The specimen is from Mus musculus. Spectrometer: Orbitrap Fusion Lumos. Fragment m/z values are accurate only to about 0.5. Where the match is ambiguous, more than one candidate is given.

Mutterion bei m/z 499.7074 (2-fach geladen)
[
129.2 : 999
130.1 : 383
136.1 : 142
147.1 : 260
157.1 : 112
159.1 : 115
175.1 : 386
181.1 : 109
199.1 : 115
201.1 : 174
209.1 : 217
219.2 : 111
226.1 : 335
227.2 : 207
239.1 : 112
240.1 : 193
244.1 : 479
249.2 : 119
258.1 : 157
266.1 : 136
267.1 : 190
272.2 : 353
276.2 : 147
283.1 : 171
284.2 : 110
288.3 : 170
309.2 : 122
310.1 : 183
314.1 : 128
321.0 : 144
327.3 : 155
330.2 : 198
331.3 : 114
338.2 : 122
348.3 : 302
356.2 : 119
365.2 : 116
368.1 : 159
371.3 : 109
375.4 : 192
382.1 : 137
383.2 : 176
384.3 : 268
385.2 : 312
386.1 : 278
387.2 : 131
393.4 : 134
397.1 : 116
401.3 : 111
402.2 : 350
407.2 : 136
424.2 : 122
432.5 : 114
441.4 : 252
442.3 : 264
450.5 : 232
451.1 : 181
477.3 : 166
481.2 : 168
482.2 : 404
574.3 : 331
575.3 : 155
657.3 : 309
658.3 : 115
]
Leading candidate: QWSGT[Phospho]PSR (about even); else QWSGTPS[Phospho]R (less likely); else QWS[Phospho]GTPSR (less likely)
Neutral mass: 997.400 Da
Fragment assignments for the first candidate: 175.1 y1, 402.2 b3, 385.2 b3-NH3, 442.3 y4-H3PO4, 159.1 imm(W), 157.1 y1-H2O